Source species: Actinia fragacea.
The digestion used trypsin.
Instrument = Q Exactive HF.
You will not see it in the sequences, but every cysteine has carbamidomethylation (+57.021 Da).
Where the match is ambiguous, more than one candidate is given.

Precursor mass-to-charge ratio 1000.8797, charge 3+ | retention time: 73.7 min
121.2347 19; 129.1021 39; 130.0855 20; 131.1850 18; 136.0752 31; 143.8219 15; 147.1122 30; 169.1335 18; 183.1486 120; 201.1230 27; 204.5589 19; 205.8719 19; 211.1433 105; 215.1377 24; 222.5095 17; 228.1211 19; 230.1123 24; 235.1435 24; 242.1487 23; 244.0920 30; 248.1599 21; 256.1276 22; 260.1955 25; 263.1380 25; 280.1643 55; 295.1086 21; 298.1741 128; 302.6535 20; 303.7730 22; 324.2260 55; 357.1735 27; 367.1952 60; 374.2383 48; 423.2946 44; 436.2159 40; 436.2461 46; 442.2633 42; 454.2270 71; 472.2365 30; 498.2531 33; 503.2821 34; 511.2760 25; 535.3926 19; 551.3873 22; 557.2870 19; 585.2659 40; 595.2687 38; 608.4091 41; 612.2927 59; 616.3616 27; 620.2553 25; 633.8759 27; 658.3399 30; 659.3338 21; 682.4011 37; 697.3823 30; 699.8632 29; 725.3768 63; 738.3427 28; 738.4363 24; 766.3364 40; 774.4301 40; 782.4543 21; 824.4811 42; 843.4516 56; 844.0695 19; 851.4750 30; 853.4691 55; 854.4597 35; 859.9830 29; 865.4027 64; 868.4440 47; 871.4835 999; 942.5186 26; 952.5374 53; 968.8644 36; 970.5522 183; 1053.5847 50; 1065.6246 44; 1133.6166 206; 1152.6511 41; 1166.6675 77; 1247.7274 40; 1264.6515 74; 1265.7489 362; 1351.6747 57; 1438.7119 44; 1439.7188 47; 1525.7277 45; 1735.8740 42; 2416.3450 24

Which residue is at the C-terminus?
Lysine (K).

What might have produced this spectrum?
LSLQDTGKPILVPLSSSMYVPGTLENIK
Probability correct: 0.99

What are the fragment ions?
129.1021 is y1-H2O; 130.0855 is y1-NH3; 136.0752 is Imm-Y; 147.1122 is y1; 183.1486 is PI-CO internal; 201.1230 is b2; 211.1433 is PI internal; 215.1377 is TL internal; 235.1435 is YV-CO internal; 242.1487 is LQ internal; 244.0920 is QD internal; 256.1276 is PGT internal; 260.1955 is y2; 263.1380 is YV internal; 280.1643 is PLS-H2O internal; 295.1086 is MY internal; 298.1741 is PLS internal; 324.2260 is PIL internal; 357.1735 is LQD internal; 374.2383 is y3; 423.2946 is PILV internal; 436.2461 is y8++; 442.2633 is b4; 472.2365 is PLSSS internal; 498.2531 is PGTLE internal; 503.2821 is y4; 557.2870 is b5; 612.2927 is PGTLEN internal; 616.3616 is y5; 658.3399 is b6; 738.4363 is b14++; 774.4301 is y7; 843.4516 is b8; 853.4691 is y8-H2O; 854.4597 is y8-NH3; 859.9830 is b17-H2O++; 868.4440 is y16++; 871.4835 is y8; 952.5374 is y9-H2O; 970.5522 is y9; 1053.5847 is b10; 1133.6166 is y10; 1166.6675 is b11; 1247.7274 is b12-H2O; 1264.6515 is y11; 1265.7489 is b12; 1351.6747 is y12; 1438.7119 is y13; 1439.7188 is y13 iso1; 1525.7277 is y14; 1735.8740 is y16

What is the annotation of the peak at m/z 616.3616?
Peak at m/z 616.3616, assigned y5: the last 5 residues (LENIK), charge 1+.

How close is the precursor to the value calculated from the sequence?
The calculated m/z is 1000.8824, so the error is -2.7 ppm.

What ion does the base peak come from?
Ion: y8. m/z: 871.4835. Corresponds to the last 8 residues (PGTLENIK), charge 1+.

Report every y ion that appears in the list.
y1, y2, y3, y4, y5, y7, y8, y9, y10, y11, y12, y13, y14 and y16.